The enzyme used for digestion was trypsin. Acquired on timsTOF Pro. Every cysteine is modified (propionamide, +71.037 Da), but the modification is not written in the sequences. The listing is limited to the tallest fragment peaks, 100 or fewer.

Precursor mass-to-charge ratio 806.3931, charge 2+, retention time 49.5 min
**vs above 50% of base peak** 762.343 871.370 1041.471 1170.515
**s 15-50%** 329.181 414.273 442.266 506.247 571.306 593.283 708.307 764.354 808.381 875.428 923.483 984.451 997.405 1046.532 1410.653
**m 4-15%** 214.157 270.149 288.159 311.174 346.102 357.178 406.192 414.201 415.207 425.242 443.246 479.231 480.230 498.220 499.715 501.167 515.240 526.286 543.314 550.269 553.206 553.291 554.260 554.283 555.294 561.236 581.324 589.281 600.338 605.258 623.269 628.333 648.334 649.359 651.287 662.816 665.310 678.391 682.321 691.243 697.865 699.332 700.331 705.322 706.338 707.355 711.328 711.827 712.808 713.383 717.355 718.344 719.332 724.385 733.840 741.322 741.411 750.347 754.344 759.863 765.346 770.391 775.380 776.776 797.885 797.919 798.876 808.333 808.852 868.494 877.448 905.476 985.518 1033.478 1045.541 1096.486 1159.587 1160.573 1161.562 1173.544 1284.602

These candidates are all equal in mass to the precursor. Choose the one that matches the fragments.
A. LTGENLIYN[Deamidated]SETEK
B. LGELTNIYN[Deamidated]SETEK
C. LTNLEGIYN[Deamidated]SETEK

C; LTNLEGIYN[Deamidated]SETEK.

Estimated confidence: 0.99
Fragment matches:
y4	506.247
y5	593.283
y6	708.307
y7	871.370
y8	984.451
y9	1041.471
y10	1170.515
y12^2	699.332
b3	329.181
b4	442.266
b5	571.306
b6	628.333
b7	741.411
y13-NH3^2	741.322
b3-H2O	311.174
b4-NH3	425.242
b5-H2O	553.291
b5-NH3	554.283
b7-NH3	724.385
a4	414.273
a5	543.314
a6	600.338
p-NH3^2	797.885
int NLE	357.178
int NLEG	414.201